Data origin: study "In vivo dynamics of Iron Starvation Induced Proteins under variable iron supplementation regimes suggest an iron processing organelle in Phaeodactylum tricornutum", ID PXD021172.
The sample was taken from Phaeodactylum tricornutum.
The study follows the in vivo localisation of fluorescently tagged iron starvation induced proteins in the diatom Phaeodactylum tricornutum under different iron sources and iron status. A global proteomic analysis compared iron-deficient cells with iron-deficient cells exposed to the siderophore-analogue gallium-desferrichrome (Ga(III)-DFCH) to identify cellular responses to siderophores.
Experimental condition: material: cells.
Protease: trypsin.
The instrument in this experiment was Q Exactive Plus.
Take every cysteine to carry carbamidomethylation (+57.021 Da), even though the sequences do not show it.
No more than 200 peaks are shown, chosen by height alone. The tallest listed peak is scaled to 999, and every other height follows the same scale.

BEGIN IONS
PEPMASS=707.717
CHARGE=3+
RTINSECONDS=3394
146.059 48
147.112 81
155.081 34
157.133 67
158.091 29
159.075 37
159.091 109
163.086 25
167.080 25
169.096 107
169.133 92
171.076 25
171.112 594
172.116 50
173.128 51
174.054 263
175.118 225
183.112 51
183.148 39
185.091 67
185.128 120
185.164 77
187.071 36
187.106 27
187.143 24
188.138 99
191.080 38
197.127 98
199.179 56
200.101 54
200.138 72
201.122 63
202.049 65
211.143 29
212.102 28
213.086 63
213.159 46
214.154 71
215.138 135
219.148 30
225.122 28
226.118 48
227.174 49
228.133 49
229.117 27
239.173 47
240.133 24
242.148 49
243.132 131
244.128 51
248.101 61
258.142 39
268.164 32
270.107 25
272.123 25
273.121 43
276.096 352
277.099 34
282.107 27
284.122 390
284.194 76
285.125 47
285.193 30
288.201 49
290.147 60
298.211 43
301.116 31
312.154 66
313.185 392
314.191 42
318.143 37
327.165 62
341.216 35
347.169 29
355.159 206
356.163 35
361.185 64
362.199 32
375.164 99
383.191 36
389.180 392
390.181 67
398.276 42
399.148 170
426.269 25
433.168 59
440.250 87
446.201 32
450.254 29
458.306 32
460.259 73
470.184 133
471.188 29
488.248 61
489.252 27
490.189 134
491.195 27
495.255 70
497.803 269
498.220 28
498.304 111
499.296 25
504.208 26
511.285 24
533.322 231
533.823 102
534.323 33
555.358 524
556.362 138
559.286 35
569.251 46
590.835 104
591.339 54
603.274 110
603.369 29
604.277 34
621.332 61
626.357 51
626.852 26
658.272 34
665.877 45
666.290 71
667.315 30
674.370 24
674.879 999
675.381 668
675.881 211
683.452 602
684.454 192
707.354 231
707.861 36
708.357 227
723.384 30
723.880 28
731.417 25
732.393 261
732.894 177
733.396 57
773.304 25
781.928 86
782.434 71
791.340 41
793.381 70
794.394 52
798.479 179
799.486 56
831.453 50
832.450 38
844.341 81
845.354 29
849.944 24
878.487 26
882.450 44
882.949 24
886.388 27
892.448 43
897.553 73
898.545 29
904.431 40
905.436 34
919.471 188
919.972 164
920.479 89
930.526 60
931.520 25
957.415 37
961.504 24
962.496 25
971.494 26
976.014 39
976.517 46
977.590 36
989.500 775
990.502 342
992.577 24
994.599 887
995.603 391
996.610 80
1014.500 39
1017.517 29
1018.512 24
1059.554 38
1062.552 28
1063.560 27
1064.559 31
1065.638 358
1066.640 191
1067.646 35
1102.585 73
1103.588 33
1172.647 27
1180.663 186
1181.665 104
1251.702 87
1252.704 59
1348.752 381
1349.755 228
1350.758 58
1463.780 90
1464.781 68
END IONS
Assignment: AVIGW[Dioxidation]VDPADAPVDKPGLLR
Assignment confidence: probable, 90%
Modified residues: dioxidation on W5; Chemical formula: C96H153N25O29; Theoretical neutral mass: 2120.1266 Da; Intensity explained: 67%; Bonds covered: 17 of 19; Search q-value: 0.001; Protein: Uncharacterized protein (PTTT1_LOCUS39300, A0A8J9SEX7); Location: 97-116; Stretches of unproven order: A1-V2, G17-L18
What each peak is:
* 674.879 = y13++
* 994.599 = y9+
* 675.381 = y13++ isotope
* 683.452 = y6+
* 171.112 = b2+
* 555.358 = y5+
* 389.180 = internal-IGW[Dioxidation]
* 995.603 = y9+ isotope
* 284.122 = internal-DPA
* 1348.752 = y13+
* 1065.638 = y10+
* 276.096 = internal-GW[Dioxidation]
* 497.803 = y9++
* 732.393 = y14++
* 533.322 = y10++
* 1349.755 = y13+ isotope
* 175.118 = y1+
* 675.881 = y13++ 2nd isotope
* 355.159 = internal-PADA
* 684.454 = y6+ isotope
* 1066.640 = y10+ isotope
* 919.471 = y17++
* 1180.663 = y11+
* 798.479 = y7+
* 732.894 = y14++ isotope
* 399.148 = internal-DPAD
* 919.972 = y17++ isotope
* 556.362 = y5+ isotope
* 490.189 = internal-GW[Dioxidation]VD
* 498.304 = y9++ isotope
* 159.091 = immonium W
* 169.096 = internal-PA
* 1181.665 = y11+ isotope
* 590.835 = y11++
* 533.823 = y10++ isotope
* 375.164 = internal-GW[Dioxidation]V
* 197.127 = internal-PV
* 169.133 = internal-PV-CO
* 1463.780 = y14+
* 920.479 = y17++ 2nd isotope
* 1251.702 = y12+
* 440.250 = internal-PVDK
* 781.928 = y15++
* 996.610 = y9+ 2nd isotope
* 185.164 = internal-VI-CO
* 284.194 = b3+
* 897.553 = y8+
* 782.434 = y15++ isotope
* 1464.781 = y14+ isotope
* 185.091 = internal-DP-CO
* 390.181 = internal-IGW[Dioxidation] isotope
* 312.154 = internal-VDP
* 213.086 = internal-DP
* 488.248 = internal-VIGW[Dioxidation]
* 248.101 = internal-GW[Dioxidation]-CO
* 290.147 = internal-W[Dioxidation]V-CO
* 433.168 = internal-W[Dioxidation]VD
* 1252.704 = y12+ isotope
* 1350.758 = y13+ 2nd isotope
* 733.396 = y14++ 2nd isotope
* 799.486 = y7+ isotope
* 199.179 = internal-LL-CO
* 591.339 = y11++ isotope
* 244.128 = internal-DK
* 626.357 = y12++
* 172.116 = b2+ isotope
* 288.201 = y2+
* 227.174 = internal-LL
* 285.125 = internal-DPA isotope
* 213.159 = internal-VI
* 976.517 = y18++ isotope
* 665.877 = y13-H2O++
* 882.450 = y16-NH3++
* 976.014 = y18++
* 318.143 = internal-W[Dioxidation]V
* 159.075 = internal-AD-CO
* 187.071 = internal-AD
* 383.191 = internal-VDPA
* 1067.646 = y10+ 2nd isotope
* 341.216 = b4+
* 559.286 = b5+
* 356.163 = internal-PADA isotope
* 277.099 = internal-GW[Dioxidation] isotope
* 155.081 = internal-PG
* 534.323 = y10++ 2nd isotope
* 458.306 = y4+
* 268.164 = internal-APV
* 723.384 = y14-H2O++
* 158.091 = y1-NH3+
* 723.880 = y14-H2O++ isotope
* 491.195 = internal-GW[Dioxidation]VD isotope
* 489.252 = internal-VIGW[Dioxidation] isotope
* 882.949 = y16-NH3++ isotope